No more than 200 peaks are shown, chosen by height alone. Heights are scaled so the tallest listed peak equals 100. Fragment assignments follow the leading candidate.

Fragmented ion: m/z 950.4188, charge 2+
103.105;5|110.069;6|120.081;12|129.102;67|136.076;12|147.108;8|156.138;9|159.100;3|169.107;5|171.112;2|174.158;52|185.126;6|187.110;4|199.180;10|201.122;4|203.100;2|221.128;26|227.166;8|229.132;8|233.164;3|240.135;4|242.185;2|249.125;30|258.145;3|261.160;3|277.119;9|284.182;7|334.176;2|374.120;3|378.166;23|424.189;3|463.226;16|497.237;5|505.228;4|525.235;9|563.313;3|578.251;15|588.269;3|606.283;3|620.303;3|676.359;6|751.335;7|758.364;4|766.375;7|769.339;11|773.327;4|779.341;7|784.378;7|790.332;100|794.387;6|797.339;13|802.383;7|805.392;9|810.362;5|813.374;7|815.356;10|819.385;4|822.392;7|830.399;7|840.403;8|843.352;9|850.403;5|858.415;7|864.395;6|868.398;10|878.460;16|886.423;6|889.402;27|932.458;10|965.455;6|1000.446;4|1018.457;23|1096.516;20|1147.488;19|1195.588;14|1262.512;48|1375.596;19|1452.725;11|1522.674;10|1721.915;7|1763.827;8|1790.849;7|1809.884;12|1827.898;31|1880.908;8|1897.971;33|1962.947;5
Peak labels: y4 463.226, y5 +D 578.251, y7 +PD 790.332, y8 +V 889.402, y10 +EE 1147.488, y11 +D 1262.512, y12 +L 1375.596, y13 +F 1522.674, b2 +TF 249.125, b3 +E 378.166, b4 +F 525.235, b5-18 620.303, a2 221.128, a4 497.237, int. DEE 374.120, int. FEF 424.189, int. EFLD 505.228, immonium F 120.081
Interpretation: TFEFLDEEVPDDSSNR
Match confidence: 99%
Alternative assignments: none
Mass error: +3.2 ppm | Share of listed intensity explained: 37% | Bonds covered: 9 of 15 | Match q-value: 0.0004

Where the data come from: Digest: trypsin.